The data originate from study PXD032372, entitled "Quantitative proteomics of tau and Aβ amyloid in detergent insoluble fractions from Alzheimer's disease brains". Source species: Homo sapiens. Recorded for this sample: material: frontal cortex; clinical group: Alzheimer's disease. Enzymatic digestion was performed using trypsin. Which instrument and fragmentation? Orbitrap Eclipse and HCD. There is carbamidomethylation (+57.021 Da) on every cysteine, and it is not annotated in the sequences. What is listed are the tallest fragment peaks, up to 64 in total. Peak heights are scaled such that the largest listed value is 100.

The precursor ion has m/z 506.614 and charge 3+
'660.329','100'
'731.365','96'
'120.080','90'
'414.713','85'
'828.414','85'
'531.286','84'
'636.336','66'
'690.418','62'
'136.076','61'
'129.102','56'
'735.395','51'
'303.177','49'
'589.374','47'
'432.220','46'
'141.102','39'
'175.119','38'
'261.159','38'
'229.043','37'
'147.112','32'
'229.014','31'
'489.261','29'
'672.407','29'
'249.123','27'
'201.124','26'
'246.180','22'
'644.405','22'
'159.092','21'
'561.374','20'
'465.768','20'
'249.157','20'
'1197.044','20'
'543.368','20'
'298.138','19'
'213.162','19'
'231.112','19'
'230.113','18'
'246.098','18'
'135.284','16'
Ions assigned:
175.12,y1
303.18,y2
432.22,y3
531.29,y4
660.33,y5
731.37,y6
828.41,y7
414.71,y7 2+
589.37,b5
690.42,b6
672.41,b6-H2O
561.37,a5
201.12,internal SL
261.16,internal LF
298.14,internal PAE
120.08,immonium F
Sequence: KLFSLTPAEVEQR (near certain, 99%)
PTMs: none | Molecular formula: C68H112N18O21 | Monoisotopic mass: 1516.8249 Da | Share of listed intensity explained: 58% | Backbone bonds with an ion: 8 of 12 | Protein: Sorting nexin-17 (SNX17, Q15036)